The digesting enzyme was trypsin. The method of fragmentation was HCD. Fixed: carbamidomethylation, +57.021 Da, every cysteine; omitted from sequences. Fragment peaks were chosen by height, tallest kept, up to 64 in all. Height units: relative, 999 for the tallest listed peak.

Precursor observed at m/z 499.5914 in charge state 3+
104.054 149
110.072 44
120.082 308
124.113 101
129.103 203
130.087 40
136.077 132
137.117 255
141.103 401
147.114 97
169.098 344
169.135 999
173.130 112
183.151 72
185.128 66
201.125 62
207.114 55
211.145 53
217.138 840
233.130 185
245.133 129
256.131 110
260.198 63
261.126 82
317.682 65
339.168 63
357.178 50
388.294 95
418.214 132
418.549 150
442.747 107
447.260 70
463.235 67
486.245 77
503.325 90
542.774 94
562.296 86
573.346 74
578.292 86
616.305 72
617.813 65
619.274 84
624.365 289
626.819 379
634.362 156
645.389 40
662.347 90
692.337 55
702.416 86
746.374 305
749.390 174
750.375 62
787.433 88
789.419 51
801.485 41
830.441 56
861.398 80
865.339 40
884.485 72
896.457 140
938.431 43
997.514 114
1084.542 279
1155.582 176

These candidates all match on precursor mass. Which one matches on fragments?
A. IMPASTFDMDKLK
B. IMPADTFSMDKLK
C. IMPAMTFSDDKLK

A
The b and y ions that match come to 16 for A, 14 for B and 12 for C.

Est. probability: 0.99
Interpreted peaks: Imm-M at 104.054, Imm-F at 120.082, y1-H2O at 129.103, y1-NH3 at 130.087, y1 at 147.114, a2 at 217.138, b2 at 245.133, int PAS at 256.131, y2 at 260.198, y5^2 at 317.682, int PAST at 357.178, y3 at 388.294, y11^3 at 418.214, y11^3 M+1 at 418.549, y4 at 503.325, y9^2 at 542.774, y10^2 at 578.292, y11-H2O^2 at 617.813, int PASTFD at 619.274, y11^2 at 626.819, y5 at 634.362, y12^2 at 692.337, y6 at 749.390, y7 at 896.457, y8 at 997.514, y9 at 1084.542, y10 at 1155.582